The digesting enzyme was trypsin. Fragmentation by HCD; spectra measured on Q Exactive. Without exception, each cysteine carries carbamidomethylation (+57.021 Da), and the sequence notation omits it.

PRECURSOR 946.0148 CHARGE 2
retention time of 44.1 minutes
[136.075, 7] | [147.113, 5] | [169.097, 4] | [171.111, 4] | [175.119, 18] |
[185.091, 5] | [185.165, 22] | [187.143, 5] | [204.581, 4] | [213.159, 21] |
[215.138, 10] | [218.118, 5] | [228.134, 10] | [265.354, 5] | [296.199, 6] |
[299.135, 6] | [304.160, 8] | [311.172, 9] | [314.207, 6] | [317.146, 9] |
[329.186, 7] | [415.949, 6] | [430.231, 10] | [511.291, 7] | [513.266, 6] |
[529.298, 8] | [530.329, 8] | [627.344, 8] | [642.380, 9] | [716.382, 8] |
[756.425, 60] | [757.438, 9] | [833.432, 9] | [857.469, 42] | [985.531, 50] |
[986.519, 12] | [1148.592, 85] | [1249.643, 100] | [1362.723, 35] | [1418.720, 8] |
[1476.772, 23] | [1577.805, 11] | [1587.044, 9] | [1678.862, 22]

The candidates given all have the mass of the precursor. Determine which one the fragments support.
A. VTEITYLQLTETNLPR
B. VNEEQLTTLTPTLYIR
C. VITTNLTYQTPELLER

Answer C: VITTNLTYQTPELLER. Matched b and y ion counts: 1 for A, 1 for B and 16 for C.

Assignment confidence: high
Ions assigned: 136.075 = immonium Y, 175.119 = y1, 185.165 = a2, 187.143 = internal-IT-CO, 213.159 = b2, 215.138 = internal-IT, 228.134 = internal-NL, 296.199 = b3-H2O, 299.135 = internal-TTN-H2O, 304.160 = y2, 314.207 = b3, 317.146 = internal-TTN, 430.231 = internal-ITTN, 511.291 = b5-H2O, 529.298 = b5, 530.329 = y4, 642.380 = b6, 756.425 = y6, 857.469 = y7, 985.531 = y8, 1148.592 = y9, 1249.643 = y10, 1362.723 = y11, 1476.772 = y12, 1577.805 = y13, 1678.862 = y14